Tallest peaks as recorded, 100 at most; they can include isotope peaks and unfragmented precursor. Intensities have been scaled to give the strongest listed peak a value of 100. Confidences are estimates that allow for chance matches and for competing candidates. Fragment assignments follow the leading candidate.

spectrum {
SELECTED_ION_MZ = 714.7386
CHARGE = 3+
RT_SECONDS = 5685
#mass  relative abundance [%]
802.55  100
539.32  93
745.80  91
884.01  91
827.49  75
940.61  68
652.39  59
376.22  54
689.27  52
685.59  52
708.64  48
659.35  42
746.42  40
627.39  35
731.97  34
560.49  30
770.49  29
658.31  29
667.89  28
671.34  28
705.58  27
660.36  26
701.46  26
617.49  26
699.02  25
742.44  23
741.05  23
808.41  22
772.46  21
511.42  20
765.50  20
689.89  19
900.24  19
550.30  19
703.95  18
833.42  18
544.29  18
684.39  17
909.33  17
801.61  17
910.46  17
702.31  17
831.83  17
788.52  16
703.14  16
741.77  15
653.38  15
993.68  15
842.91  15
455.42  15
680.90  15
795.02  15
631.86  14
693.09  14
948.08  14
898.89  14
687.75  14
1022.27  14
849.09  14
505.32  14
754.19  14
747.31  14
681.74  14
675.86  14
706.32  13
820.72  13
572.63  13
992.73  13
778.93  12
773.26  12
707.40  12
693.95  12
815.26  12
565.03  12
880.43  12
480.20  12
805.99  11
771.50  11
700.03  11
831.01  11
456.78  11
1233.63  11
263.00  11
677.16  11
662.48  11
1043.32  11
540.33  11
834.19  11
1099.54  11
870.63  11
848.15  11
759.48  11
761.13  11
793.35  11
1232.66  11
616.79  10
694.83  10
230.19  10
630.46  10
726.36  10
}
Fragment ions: 539.32 y2 +YK(tmt), 765.50 y4 +IL, 880.43 y5 +D, 667.89 y9^2, 827.49 y11^2 +YR, 940.61 y13^2 +LL, 627.39 y13^3, 1022.27 y14^2 +Y, 808.41 b6, 1099.54 b9 +PGH, 550.30 b9^2, 631.86 b10^2 +Y, 689.27 b11^2 +D, 802.55 b13^2 +IL, 376.22 y1 or b3, 652.39 y3 or b5, 745.80 y10^2 or b12^2, 884.01 y12^2 or b14^2, 708.64 precursor-H2O^3, 540.33 y2 iso1
What it could be:
- VYLLYRPGHYDILYK(tmt) | 99%
Calculated monoisotopic mass: 2141.1876 Da
Precursor mass error: +3.0 ppm
Bond coverage: 8 of 14
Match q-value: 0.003
Organism: Homo sapiens
Observed mass: 2141.194 Da
Residues whose order the peaks leave open: Y5-R6, P7-H9, Y14-K15

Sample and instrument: Origin (species): Homo sapiens. Peptides were produced with trypsin as the protease. The measurements used Orbitrap Fusion as the mass spectrometer and CID for fragmentation. The fragment scans are low resolution (about ±0.5 m/z).